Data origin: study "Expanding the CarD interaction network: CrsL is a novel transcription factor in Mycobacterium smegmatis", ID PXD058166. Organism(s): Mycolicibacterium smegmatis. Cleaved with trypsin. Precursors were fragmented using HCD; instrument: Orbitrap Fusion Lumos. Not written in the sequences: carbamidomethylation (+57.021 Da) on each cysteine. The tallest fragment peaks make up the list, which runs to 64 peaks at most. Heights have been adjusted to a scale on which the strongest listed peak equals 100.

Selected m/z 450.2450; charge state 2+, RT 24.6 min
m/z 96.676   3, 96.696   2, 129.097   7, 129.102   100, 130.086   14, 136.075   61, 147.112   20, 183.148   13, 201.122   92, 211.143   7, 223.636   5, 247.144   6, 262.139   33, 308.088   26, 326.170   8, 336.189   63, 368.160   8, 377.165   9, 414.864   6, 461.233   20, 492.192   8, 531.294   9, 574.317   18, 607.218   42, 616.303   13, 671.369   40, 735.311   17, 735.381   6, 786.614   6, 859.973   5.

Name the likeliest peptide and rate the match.
DIPLDAQK [98%]

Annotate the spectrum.
129.102 -> y1-H2O+, 130.086 -> y1-NH3+, 147.112 -> y1+, 183.148 -> internal-IP-CO, 201.122 -> a2+, 211.143 -> internal-IP, 326.170 -> b3+, 336.189 -> y6++, 461.233 -> y4+, 574.317 -> y5+, 671.369 -> y6+